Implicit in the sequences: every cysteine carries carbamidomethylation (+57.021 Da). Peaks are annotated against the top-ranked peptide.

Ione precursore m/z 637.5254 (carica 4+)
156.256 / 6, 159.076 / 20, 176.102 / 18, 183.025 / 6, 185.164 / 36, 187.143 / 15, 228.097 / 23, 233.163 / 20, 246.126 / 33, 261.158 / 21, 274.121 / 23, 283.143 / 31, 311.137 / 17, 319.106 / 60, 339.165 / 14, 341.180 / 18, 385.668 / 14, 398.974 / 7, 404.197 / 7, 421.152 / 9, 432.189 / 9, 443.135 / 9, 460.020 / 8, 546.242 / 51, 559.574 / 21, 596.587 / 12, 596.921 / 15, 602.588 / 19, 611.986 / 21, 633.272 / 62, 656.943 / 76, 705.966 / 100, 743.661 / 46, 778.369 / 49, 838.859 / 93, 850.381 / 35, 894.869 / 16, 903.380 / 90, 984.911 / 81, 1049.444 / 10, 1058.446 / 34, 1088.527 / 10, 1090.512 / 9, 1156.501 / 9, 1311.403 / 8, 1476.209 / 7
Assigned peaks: y4 = 546.24 | y5 = 633.27 | y6^2 = 385.67 | y10 = 1156.50 | y14^3 = 559.57 | y15^2 = 903.38 | y15^3 = 602.59 | y16^2 = 984.91 | y16^3 = 656.94 | y17^2 = 1058.45 | y17^3 = 705.97 | y18^3 = 743.66 | b2 = 159.08 | b3 = 319.11 | b4 = 432.19 | y15-NH3^2 = 894.87 | y17-H2O^2 = 1049.44 | a4 = 404.20 | int. LF-CO = 233.16 | int. CL-CO = 246.13 | int. LF = 261.16 | int. CL = 274.12 | int. FY-CO = 283.14 | int. FY = 311.14
Best candidate: TGCLFYEFGCRGPMTHSPCNR
Match confidence: near certain
Mods: only the fixed ones
Calculated mass: 2546.0712 Da
Intensity explained: 67%
Bond coverage: 10 of 20
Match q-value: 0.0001
Taxon: Mycolicibacterium smegmatis
Precursor neutral mass: 2546.072 Da
Residues the ladder does not order: T1-G2, F8-R11, G12-T15, P18-R21

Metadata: The sample was taken from Mycolicibacterium smegmatis. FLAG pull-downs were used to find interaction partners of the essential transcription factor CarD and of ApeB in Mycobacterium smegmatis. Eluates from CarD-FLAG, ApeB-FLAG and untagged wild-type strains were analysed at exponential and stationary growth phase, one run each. Protease: trypsin. Acquisition: HCD on Orbitrap Fusion Lumos.